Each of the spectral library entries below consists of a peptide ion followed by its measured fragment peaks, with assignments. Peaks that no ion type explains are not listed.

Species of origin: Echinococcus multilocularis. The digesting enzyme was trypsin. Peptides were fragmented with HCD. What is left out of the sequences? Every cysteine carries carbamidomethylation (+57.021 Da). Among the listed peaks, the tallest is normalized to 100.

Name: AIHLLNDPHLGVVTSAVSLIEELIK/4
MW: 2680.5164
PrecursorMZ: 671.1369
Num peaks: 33
201.123 18 internal VT
215.139 10 internal IE-28
235.119 15 internal PH
243.134 22 internal IE
251.150 15 internal IH
259.092 16 internal EE
260.196 24 y2
304.176 14 b3-18
322.187 74 b3
372.176 42 internal IEE
373.280 14 y3
435.272 44 b4
485.260 31 internal LIEE
502.324 22 y4
504.292 27 internal PHLGV
506.270 9 b9^2
548.356 20 b5
591.326 22 b11^2
603.362 20 y17^3
631.366 55 y5
640.859 58 b12^2
731.911 16 b14-18^2
740.915 11 b14^2
744.449 98 y6
775.428 30 b15-18^2
777.425 100 b7
784.433 10 b15^2
810.946 30 b16-18^2
819.954 12 b16^2
857.535 31 y7
903.994 15 b18-18^2
944.565 76 y8
1043.637 10 y9
Match confidence: 99%